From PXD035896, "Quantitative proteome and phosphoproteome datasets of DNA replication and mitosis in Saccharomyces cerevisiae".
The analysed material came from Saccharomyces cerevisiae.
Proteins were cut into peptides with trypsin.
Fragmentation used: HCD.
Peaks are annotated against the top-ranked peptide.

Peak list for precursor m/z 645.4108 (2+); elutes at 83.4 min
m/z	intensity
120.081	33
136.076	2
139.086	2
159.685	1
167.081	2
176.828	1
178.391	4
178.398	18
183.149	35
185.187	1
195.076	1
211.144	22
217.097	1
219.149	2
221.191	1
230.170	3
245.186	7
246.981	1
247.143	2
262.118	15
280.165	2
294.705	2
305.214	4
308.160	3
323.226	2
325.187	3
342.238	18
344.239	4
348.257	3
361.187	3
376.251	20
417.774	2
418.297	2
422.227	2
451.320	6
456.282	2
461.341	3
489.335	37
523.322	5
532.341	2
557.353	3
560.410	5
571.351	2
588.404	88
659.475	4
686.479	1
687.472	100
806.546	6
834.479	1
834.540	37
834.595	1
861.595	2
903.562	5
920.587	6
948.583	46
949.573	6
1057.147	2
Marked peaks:
245.186: y2 +LL
342.238: y3 +P
456.282: y4 +N
376.251: b1 +(+304.21)-A
489.335: b2 +L
588.404: b3 +V
687.472: b4 +V
834.540: b5 +F
948.583: b6 +N
348.257: a1
461.341: a2
560.410: a3
659.475: a4
806.546: a5
920.587: a6
183.149: internal-PL-CO
211.144: internal-PL
219.149: internal-VF-CO
247.143: internal-VF
262.118: internal-FN
325.187: internal-NPL
361.187: internal-VFN
120.081: F immonium
305.214: intact tag
Proposed sequence: (+304.21)-ALVVFNPLL, 99%
Chemical formula: C57[13C]7H105N11[15N]2O14
Theoretical neutral mass: 1288.8079 Da
Mass error: -0.7 ppm
Explained intensity: 84%
Neutral mass: 1288.807 Da
Termini: one end was not made by the enzyme
Order taken from the database: none